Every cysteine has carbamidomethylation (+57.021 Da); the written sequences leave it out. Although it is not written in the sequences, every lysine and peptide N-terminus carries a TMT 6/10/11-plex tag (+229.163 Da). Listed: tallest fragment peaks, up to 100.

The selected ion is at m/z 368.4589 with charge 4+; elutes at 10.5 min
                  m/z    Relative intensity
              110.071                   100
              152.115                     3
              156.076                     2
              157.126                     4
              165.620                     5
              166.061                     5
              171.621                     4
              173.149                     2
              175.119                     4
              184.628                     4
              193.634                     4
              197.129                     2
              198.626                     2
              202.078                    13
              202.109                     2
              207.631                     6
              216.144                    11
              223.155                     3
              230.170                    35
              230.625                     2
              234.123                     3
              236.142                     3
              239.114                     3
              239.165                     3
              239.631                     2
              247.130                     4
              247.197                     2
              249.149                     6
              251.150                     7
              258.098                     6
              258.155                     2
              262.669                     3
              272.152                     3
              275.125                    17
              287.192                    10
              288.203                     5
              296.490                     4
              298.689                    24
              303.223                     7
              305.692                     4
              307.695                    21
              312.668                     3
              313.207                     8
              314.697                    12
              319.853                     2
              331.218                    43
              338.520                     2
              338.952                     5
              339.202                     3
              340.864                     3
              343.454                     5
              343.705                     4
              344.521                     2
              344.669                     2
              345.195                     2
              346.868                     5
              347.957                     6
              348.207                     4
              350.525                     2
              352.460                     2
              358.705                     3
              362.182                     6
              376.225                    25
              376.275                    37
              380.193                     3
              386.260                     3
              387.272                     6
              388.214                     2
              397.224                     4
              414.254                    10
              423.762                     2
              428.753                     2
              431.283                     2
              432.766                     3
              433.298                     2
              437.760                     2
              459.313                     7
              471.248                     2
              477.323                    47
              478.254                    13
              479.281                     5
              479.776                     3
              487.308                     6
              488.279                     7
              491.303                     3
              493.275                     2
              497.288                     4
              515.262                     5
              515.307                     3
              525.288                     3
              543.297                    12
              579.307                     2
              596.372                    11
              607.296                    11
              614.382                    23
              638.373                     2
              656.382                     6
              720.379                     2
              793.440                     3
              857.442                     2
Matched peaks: 110.071 (Imm-H); 477.323 (y2+); 331.218 (b1+); 376.275 (y1+); 230.170 (cleaved tag); 376.225 (y4++); 298.689 (y3-H2O++); 614.382 (y3+); 307.695 (y3++); 275.125 (internal HH); 478.254 (b2+); 543.297 (b3-CH4SO+); 607.296 (b3+); 596.372 (y3-H2O+); 414.254 (b2-CH4SO+); 459.313 (y2-H2O+); 303.223 (a1+); 488.279 (y6-H2O++); 251.150 (y4+++); 656.382 (b4-CH4SO+); 362.182 (internal EIH-H2O); 249.149 (y6++++); 497.288 (y6++); 247.130 (internal HH-CO); 380.193 (internal EIH); 239.114 (internal HT); 793.440 (b5-CH4SO+); 432.766 (y5++); 239.165 (y2++); 579.307 (a3+); 352.460 (precursor-CH4SO++++); 720.379 (b4+); 857.442 (b5+); 423.762 (y5-H2O++)
Proposed peptide: TM[+15.9949]EIHHTK, probability 99%
Mass error: -0.1 ppm
Cleavages seen: 7 of 7
Neutral mass: 1469.806 Da
Residues the ladder does not order: none

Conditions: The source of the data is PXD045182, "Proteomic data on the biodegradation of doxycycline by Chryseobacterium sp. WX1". The sample is from Chryseobacterium sp. P567. Recorded for this sample: strain: WX1; material: cells; time: 24 h; medium: doxycycline degradation medium. The protease here was trypsin. These are HCD spectra acquired on Orbitrap Exploris 480.